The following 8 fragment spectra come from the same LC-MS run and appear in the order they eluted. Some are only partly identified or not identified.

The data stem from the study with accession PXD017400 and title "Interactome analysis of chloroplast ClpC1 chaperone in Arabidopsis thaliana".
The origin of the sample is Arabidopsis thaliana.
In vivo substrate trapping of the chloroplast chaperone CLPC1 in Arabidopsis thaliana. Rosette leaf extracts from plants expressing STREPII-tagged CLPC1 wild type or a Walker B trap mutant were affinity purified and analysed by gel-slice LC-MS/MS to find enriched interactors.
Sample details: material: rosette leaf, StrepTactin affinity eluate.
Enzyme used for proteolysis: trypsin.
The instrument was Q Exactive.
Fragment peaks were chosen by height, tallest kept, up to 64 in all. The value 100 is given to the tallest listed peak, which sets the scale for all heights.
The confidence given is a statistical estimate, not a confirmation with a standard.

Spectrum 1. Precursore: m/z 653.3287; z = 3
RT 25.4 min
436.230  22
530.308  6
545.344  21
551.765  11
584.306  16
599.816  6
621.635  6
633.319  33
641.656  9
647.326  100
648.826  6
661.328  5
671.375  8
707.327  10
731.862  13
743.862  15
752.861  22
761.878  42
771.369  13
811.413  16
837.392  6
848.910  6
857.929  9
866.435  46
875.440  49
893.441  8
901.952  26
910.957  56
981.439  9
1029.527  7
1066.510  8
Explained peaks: b4 = 436.230; y4 = 545.344; y9++ = 584.306; p-H2O+++ = 647.326; y10++ = 648.826; b12++ = 707.327; y12-H2O++ = 752.861; y12++ = 761.878; b13++ = 771.369; y14-H2O++ = 866.435; y14++ = 875.440; y15-H2O++ = 901.952; y15++ = 910.957
Best match: HAQVPEEARELEKELR plus an aluminium ion in place of three protons (+23.958 Da), site not determined [fairly high]
Source protein: Chaperone protein ClpC1, chloroplastic (CLPC1, Q9FI56)

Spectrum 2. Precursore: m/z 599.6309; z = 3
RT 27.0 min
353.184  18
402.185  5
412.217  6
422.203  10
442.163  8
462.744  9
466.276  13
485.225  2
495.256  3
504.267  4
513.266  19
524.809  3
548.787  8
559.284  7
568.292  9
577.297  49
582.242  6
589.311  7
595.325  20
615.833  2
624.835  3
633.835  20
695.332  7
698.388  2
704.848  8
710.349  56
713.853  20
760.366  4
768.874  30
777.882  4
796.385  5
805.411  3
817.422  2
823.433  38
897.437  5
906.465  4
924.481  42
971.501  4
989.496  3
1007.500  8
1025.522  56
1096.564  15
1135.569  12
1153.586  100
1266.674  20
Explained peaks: b3-H2O = 353.184; y6++ = 412.217; y7++ = 462.744; y3 = 466.276; y8-H2O++ = 504.267; y8++ = 513.266; y9++ = 548.787; y10-H2O++ = 568.292; y10++ = 577.297; y4 = 595.325; y11-H2O++ = 624.835; y11++ = 633.835; y12-H2O++ = 704.848; y5 = 710.349; y12++ = 713.853; y13-H2O++ = 768.874; y13++ = 777.882; y6-H2O = 805.411; y6 = 823.433; y7-H2O = 906.465; y7 = 924.481; y8 = 1025.522; y9 = 1096.564; y10-H2O = 1135.569; y10 = 1153.586; y11 = 1266.674
Best match: ELQC[Carbamidomethyl]IGATTLDEYRK [low]; or ELQC[Carbamidomethyl]IGATTIDEYRK [low]
These differ only by I and L, which have the same mass.

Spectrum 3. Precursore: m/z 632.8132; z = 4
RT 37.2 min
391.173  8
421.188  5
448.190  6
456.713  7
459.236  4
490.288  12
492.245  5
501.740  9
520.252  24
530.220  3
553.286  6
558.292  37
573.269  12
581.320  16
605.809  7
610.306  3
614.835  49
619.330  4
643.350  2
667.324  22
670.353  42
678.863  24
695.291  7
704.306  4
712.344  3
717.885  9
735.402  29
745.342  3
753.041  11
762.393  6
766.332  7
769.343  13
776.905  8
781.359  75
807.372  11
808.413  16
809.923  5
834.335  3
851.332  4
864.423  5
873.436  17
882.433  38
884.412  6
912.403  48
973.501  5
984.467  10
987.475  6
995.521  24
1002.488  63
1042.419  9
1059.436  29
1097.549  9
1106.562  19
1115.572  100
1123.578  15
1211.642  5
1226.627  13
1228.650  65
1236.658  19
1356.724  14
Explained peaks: b4 = 421.188; b8-NH3++ = 448.190; b8++ = 456.713; y9++ = 501.740; b5 = 520.252; b9++ = 530.220; y10++ = 558.292; int. PDVFN = 573.269; y11++ = 614.835; b6 = 667.324; y12-NH3++ = 670.353; y12++ = 678.863; int. PDVFNM = 704.306; y13++ = 735.402; b7 = 781.359; y8 = 873.436; a8 = 884.412; b8 = 912.403; y9-H2O = 984.467; y9 = 1002.488; b9-NH3 = 1042.419; b9 = 1059.436; y10-H2O = 1097.549; y10 = 1115.572; y11-NH3 = 1211.642; y11 = 1228.650; y12 = 1356.724
Best match: AHPDVFNMM[Oxidation]LQILED[Dehydrated]GRLTDSK [very low]; or AHPDVFNMM[Oxidation]LQILEDGRLTD[Dehydrated]SK [very low]; or AHPDVFNMM[Oxidation]LQILEDGRLT[Dehydrated]DSK [very low]; or AHPDVFNMM[Oxidation]LQILEDGRLTDS[Dehydrated]K [very low]
The doubt is over which residue is modified.

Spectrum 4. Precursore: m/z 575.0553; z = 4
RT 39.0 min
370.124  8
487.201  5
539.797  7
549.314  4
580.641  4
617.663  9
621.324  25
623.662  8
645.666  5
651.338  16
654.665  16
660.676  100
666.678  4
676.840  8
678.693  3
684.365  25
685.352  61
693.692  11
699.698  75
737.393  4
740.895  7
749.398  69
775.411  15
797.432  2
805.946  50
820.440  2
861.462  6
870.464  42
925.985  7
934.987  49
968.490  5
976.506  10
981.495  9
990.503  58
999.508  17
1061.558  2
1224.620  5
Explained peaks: int. VT[Formyl]EE = 487.201; y8++ = 539.797; y4 = 549.314; y13+++ = 580.641; y9++ = 621.324; y14+++ = 623.662; y15+++ = 666.678; y10-NH3++ = 676.840; y10++ = 685.352; y16+++ = 699.698; y17+++ = 737.393; y11-NH3++ = 740.895; y11++ = 749.398; y6 = 775.411; y12-NH3++ = 797.432; y12++ = 805.946; y13-H2O++ = 861.462; y13++ = 870.464; y14-H2O++ = 925.985; y14++ = 934.987; y15-H2O++ = 990.503; y15++ = 999.508; y8-NH3 = 1061.558; y9-NH3 = 1224.620
Best match: SLVT[Formyl]EELKQYFRPEFLNR [fairly high]
Modifications: formylation on T4

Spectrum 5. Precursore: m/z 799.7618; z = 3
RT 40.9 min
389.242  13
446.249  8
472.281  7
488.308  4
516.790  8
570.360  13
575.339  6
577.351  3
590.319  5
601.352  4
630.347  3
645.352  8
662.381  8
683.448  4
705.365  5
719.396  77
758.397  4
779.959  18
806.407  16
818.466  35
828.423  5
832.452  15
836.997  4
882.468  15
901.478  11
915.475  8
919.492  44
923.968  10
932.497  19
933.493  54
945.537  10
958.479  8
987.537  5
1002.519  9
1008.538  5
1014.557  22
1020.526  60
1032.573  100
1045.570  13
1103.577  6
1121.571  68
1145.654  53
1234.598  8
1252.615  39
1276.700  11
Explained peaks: y3 = 389.242; y4 = 488.308; b9++ = 516.790; y5 = 575.339; b11-NH3++ = 630.347; y6-NH3 = 645.352; y6 = 662.381; b6 = 705.365; y7 = 719.396; b7 = 806.407; y8 = 818.466; b8-H2O = 901.478; y9-H2O = 915.475; b8 = 919.492; y9 = 933.493; y10-H2O = 1002.519; b9-H2O = 1014.557; y10 = 1020.526; b9 = 1032.573; y11 = 1121.571; b10 = 1145.654; y12-H2O = 1234.598; y12 = 1252.615; b11 = 1276.700
Best match: TVDFKNTLLIMTSN[Deamidated]VGSSVIEK [high]
Modifications: deamidation on N14

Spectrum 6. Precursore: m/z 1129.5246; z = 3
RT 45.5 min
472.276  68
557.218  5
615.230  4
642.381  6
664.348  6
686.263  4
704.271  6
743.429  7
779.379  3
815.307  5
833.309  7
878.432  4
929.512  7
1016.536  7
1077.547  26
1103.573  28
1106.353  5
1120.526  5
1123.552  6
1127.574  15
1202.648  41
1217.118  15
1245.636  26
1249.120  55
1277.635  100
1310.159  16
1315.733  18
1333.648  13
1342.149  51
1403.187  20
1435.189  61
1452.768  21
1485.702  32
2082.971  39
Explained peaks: y4 = 472.276; b6-H2O = 557.218; y6 = 642.381; b7-H2O = 686.263; b7 = 704.271; y7 = 743.429; b8-H2O = 815.307; b8 = 833.309; y8 = 929.512; y9 = 1016.536; y19++ = 1077.547; y10 = 1103.573; y11 = 1202.648; y22-CH4SO++ = 1217.118; y23-CH4SO++ = 1245.636; y22++ = 1249.120; y23++ = 1277.635; y12 = 1315.733; y24-NH3++ = 1333.648; y24++ = 1342.149; y26-CH4SO++ = 1403.187; y26++ = 1435.189; y13 = 1452.768; y27++ = 1485.702
Best match: AESETGEEGPM[Oxidation]VTES[Formyl]DIQHIVSSWTGIPVEK [low]; or AESETGEEGPM[Oxidation]VT[Formyl]ESDIQHIVSSWTGIPVEK [low]
The doubt is over which residue is modified.
Source protein: Chaperone protein ClpC1, chloroplastic (CLPC1, Q9FI56)

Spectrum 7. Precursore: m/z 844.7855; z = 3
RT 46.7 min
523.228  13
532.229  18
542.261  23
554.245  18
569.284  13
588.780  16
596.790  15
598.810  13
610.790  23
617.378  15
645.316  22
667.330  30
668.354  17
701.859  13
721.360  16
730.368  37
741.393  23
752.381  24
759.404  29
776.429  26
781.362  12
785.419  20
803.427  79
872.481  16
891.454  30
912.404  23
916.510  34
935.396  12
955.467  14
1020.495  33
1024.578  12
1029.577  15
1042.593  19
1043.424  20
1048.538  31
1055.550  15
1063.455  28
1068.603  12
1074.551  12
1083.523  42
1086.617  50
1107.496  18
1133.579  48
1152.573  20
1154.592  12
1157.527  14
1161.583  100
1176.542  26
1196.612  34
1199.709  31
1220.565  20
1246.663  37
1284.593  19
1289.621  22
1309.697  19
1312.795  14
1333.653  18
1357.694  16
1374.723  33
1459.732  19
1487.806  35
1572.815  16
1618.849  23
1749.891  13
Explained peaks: nothing assigned
Best match: no reliable match

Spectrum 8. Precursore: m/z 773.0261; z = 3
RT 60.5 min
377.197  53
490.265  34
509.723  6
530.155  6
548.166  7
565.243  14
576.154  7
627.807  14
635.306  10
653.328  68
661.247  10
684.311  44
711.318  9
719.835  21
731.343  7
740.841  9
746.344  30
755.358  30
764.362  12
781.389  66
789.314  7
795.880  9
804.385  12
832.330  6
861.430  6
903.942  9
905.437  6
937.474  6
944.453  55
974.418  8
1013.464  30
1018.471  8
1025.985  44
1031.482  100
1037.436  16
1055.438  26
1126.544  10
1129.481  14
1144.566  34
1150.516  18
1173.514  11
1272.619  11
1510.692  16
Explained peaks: nothing assigned
Best match: no confident match